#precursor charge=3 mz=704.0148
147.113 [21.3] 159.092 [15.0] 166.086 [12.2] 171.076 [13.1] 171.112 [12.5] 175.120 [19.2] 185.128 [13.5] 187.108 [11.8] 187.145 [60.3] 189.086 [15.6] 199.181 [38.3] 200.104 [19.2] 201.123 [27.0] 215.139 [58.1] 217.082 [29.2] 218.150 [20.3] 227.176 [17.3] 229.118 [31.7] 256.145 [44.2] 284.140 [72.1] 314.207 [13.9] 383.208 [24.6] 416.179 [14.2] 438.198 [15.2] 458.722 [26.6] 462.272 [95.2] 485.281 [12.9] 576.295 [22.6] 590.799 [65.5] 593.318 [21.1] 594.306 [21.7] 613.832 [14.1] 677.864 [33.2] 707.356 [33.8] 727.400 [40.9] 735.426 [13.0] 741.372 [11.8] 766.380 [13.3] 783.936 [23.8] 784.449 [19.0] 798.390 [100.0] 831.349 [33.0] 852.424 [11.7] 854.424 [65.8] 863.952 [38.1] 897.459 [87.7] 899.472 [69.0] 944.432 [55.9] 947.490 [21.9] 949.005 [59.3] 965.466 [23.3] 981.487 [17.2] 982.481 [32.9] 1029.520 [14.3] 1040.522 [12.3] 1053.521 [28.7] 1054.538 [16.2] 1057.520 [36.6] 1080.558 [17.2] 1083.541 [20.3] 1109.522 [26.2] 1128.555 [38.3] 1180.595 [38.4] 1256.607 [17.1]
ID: TDEEARELLAQFNMPFAK 0.99
Mods: none | Elemental formula: C93H144N24O30S | Monoisotopic mass: 2109.0201 Da | Precursor mass error: +1.2 ppm | Share of listed intensity explained: 33% | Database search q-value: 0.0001 | Precursor neutral mass: 2109.023 Da | Stretches of unproven order: T1-D2, E3-E7, P15-F16
Peak identities: 147.113 -> y1; 189.086 -> a2; 201.123 -> y2-NH3; 217.082 -> b2; 218.150 -> y2; 416.179 -> b7 2+; 462.272 -> y4; 593.318 -> y5; 707.356 -> y6; 831.349 -> b7; 854.424 -> y7; 944.432 -> b8; 947.490 -> y16 2+; 965.466 -> y8-NH3; 982.481 -> y8; 1029.520 -> a9; 1053.521 -> y9; 1057.520 -> b9; 1128.555 -> b10; 1256.607 -> b11

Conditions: The peptides come from proteins digested with trypsin.